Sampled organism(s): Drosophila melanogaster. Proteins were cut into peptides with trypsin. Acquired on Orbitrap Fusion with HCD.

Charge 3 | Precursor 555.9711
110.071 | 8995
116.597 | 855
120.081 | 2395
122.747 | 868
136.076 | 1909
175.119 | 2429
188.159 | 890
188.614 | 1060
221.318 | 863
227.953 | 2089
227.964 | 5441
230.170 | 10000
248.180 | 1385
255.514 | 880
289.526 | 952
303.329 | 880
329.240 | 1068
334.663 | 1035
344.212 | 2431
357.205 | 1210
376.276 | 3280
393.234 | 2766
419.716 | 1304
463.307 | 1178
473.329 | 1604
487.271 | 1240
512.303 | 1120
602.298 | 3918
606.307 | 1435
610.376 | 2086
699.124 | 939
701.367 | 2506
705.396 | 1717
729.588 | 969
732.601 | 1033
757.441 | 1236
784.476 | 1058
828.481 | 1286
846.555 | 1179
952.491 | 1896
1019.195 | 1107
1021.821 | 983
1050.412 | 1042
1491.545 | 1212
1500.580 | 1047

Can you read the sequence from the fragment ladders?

The precursor at m/z 555.9711 with charge 3+ has a neutral mass of 1664.891 Da.

Reading from the C-terminal end, the y series starts at water plus a proton (19.018):
y1 376.276: +357.258 = K(+229.16)
y2 463.307: +87.031 = S
y3 610.376: +147.069 = F
y4 757.441: +147.065 = F
y5 828.481: +71.040 = A
Remaining mass between the last y ion and MH+: 837.42 = a stretch of undetermined residues

b ladder (N-terminus first), start = proton (1.007):
b(n) 602.298: +601.291 = a stretch of undetermined residues
b(n) 701.367: +99.069 = V

b 701.367 plus y 828.481 differs from the neutral mass plus two protons by 137.06 = H

Partial sequence: {601.291}VHAFFSK(+229.16).

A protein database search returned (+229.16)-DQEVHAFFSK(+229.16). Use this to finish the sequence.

The gap of 601.291 is (+229.16)-DQE, calculated 601.291.
The whole peptide comes to 1664.893 Da, against 1664.891 measured.

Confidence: 99%
Annotation: 230.170 (cleaved tag) | 110.071 (immonium H) | 602.298 (b3) | 376.276 (y1) | 701.367 (b4) | 120.081 (immonium F) | 610.376 (y3) | 419.716 (b5^2) | 828.481 (y5) | 757.441 (y4) | 463.307 (y2)